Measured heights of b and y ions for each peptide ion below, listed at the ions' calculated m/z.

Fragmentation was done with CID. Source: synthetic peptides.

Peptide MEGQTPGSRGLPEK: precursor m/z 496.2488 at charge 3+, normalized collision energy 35
147.113	1 y1
261.090	21 b2
272.160	1 y5++
276.155	1 y2
318.112	2 b3
350.211	1 y6++
373.208	2 y3
393.727	1 y7++
422.238	1 y8++
446.170	2 b4
470.764	7 y9++
472.716	1 b9++
501.227	1 b10++
521.288	14 y10++
543.314	1 y5
547.218	2 b5
557.769	2 b11++
585.317	6 y11++
606.296	3 b12++
613.828	100 y12++
644.271	1 b6
670.817	3 b13++
678.349	64 y13++
699.415	1 y6
701.292	1 b7
786.447	1 y7
788.324	1 b8
843.468	1 y8
940.521	1 y9
1001.447	1 b10
1041.569	1 y10
1114.531	1 b11
1211.584	1 b12

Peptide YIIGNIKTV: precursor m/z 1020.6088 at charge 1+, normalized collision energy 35
347.229	7 y3
390.239	4 b3
447.260	2 b4
460.313	5 y4
561.303	32 b5
574.356	4 y5
631.377	20 y6
674.387	71 b6
744.461	36 y7
802.482	24 b7
857.545	2 y8
903.530	100 b8

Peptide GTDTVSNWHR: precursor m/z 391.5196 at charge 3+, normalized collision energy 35
156.593	1 y2++
159.076	10 b2
175.119	2 y1
249.632	1 y3++
274.103	1 b3
306.654	1 y4++
312.178	1 y2
350.170	9 y5++
375.151	2 b4
399.704	5 y6++
450.228	13 y7++
474.219	2 b5
499.720	7 b9++
507.741	100 y8++
558.265	1 y9++
561.251	1 b6
612.300	1 y4
699.332	1 y5
798.401	1 y6
899.448	1 y7

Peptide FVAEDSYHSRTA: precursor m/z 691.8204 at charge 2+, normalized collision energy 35
247.144	11 b2
318.181	6 b3
347.204	7 y3
367.683	1 y6++
411.199	2 y7++
434.236	34 y4
447.224	3 b4
468.712	6 y8++
475.206	1 b8++
533.233	14 y9++
562.251	10 b5
568.752	100 y10++
571.295	33 y5
596.773	28 b10++
618.286	11 y11++
647.297	22 b11++
649.283	3 b6
734.358	14 y6
812.346	4 b7
821.390	33 y7
936.417	34 y8
949.405	23 b8
1036.437	7 b9
1065.460	19 y9
1136.497	46 y10
1192.538	1 b10
1235.565	1 y11

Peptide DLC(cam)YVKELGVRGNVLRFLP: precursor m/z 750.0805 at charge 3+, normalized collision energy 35
229.118	2 b2
229.155	2 y2
323.208	1 y5++
376.223	1 y3
389.149	10 b3
390.191	2 b6++
458.274	1 y8++
511.255	1 b8++
532.324	1 y4
536.325	3 y9++
539.766	1 b9++
552.212	4 b4
585.859	3 y10++
589.300	1 b10++
614.370	10 y11++
645.408	2 y5
651.281	5 b5
667.350	2 b11++
670.912	28 y12++
695.861	1 b12++
735.433	17 y13++
744.477	1 y6
752.882	1 b13++
779.376	1 b6
799.480	47 y14++
802.417	2 b14++
849.015	74 y15++
858.520	2 y7
858.959	2 b15++
908.418	8 b7
915.541	5 y8
930.546	100 y16++
937.009	2 b16++
1010.543	61 b17++
1010.562	61 y17++
1021.502	2 b8
1067.085	9 b18++
1067.104	9 y18++
1071.642	1 y9
1078.524	1 b9
1170.711	1 y10
1177.592	1 b10
1227.732	1 y11
1333.693	1 b11
1340.816	1 y12
1504.758	1 b13
1597.954	1 y14
1603.826	1 b14

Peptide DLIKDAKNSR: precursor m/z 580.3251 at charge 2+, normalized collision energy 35
175.119	2 y1
229.118	20 b2
262.151	3 y2
288.167	1 y5++
293.166	1 b5++
328.684	1 b6++
342.202	8 b3
345.680	3 y6++
376.194	11 y3
392.732	1 b7++
409.728	46 y7++
449.753	1 b8++
466.270	57 y8++
470.297	4 b4
493.269	1 b9++
504.289	12 y4
522.812	62 y9++
575.326	35 y5
585.324	4 b5
656.361	6 b6
690.353	100 y6
784.456	5 b7
818.448	61 y7
898.499	2 b8
931.532	9 y8
985.531	2 b9
1044.616	1 y9